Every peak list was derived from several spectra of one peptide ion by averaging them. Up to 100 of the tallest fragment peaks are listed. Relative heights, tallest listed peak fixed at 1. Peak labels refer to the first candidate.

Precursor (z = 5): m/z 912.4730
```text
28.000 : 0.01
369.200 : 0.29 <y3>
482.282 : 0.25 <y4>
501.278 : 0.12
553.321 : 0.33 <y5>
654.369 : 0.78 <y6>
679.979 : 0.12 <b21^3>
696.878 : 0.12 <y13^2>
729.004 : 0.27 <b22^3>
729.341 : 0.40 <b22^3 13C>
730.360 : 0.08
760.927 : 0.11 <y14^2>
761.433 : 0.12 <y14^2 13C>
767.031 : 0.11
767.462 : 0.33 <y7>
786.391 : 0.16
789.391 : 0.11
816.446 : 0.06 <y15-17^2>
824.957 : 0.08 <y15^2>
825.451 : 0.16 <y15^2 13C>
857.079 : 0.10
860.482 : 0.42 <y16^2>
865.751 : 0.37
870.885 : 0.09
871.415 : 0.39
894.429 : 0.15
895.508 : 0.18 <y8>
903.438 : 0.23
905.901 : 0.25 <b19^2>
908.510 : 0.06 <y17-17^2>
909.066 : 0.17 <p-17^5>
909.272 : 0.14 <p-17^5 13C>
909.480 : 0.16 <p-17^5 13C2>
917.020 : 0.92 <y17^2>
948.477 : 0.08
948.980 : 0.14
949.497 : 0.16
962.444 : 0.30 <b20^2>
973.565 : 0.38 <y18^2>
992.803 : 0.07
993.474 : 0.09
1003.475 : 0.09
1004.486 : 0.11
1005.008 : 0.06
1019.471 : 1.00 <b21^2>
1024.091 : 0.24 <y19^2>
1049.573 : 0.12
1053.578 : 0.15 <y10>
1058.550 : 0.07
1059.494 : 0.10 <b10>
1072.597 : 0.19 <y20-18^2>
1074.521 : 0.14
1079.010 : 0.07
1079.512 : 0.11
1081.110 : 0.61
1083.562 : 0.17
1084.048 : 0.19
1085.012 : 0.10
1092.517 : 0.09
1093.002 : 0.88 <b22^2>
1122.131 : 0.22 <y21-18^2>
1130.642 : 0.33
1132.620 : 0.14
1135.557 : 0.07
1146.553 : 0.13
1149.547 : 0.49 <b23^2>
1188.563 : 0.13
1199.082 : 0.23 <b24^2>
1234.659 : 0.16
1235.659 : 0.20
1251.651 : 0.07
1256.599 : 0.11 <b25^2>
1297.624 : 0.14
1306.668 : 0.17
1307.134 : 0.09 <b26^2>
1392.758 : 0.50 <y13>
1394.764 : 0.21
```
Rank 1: MDGN[Deamidated]KQEAALGAGAAHSEALNFIVN[Deamidated]TILAQKPELSAQLTAIGHR
Confidence: 65%
Alternatives: MDGN[Deamidated]KQEAALGAGAAHSEALN[Deamidated]FIVNTILAQKPELSAQLTAIGHR (25%)
Protein's organism: Escherichia coli

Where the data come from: Sample species: Escherichia coli. Note that fragmentation was by HCD.